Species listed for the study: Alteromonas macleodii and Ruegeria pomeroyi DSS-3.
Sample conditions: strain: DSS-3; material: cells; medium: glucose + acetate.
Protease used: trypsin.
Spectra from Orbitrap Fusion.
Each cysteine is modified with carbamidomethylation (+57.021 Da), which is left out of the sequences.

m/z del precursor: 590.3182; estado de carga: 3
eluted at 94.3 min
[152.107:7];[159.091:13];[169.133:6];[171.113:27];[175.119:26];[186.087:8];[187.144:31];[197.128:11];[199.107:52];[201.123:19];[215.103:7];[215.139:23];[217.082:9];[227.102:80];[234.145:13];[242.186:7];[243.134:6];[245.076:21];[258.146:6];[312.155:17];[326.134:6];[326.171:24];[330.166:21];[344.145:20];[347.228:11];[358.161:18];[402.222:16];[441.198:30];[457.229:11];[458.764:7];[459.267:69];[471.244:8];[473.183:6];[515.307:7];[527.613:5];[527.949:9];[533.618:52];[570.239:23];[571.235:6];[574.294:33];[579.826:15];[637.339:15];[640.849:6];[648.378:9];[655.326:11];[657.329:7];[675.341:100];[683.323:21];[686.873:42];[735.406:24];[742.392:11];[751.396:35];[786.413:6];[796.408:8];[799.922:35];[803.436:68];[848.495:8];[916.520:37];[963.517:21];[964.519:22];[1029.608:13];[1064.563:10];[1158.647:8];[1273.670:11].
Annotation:
y1 175.119
y4 459.267
y5 574.294
y6 675.341
y7 803.436
y7^2+ 402.222
y8 916.520
y8^2+ 458.764
y9 1029.608
y9^2+ 515.307
y10 1158.647
y10^2+ 579.826
y11 1273.670
y11^2+ 637.339
y12^2+ 686.873
y13^2+ 751.396
y14^2+ 799.922
y14^3+ 533.618
b2 171.113
y6-H2O 657.329
y7-NH3 786.413
y13-H2O^2+ 742.392
internal-VP-CO 169.133
internal-VP 197.128
internal-PE-CO 199.107
internal-VD 215.103
internal-TD 217.082
internal-PE 227.102
internal-LK 242.186
internal-EL 243.134
internal-DE 245.076
internal-EVD-H2O 326.134
internal-VPE 326.171
internal-EVD 344.145
internal-DEL 358.161
internal-PEVD 441.198
internal-VDEL 457.229
internal-DELL 471.244
internal-PEVDE 570.239
internal-PEVDEL 683.323
Best hit: AVPEVDELLKTDGNIR, 0.99
Modified residues: none
Molecular formula: C76H129N21O27
Calculated mass: 1767.9367 Da
Bond coverage: 12 of 15
Protein's organism: Ruegeria pomeroyi
Neutral mass: 1767.933 Da
Residues whose order the peaks leave open: A1-V2, G13-I15
Likely also present: LTDLSIGMLSK (2+, m/z 589.33): b2 215.139, y2 234.145, b3 330.166, y3 347.228, y6 648.378, y7 735.406, y8 848.495, y9 963.517, y10 1064.563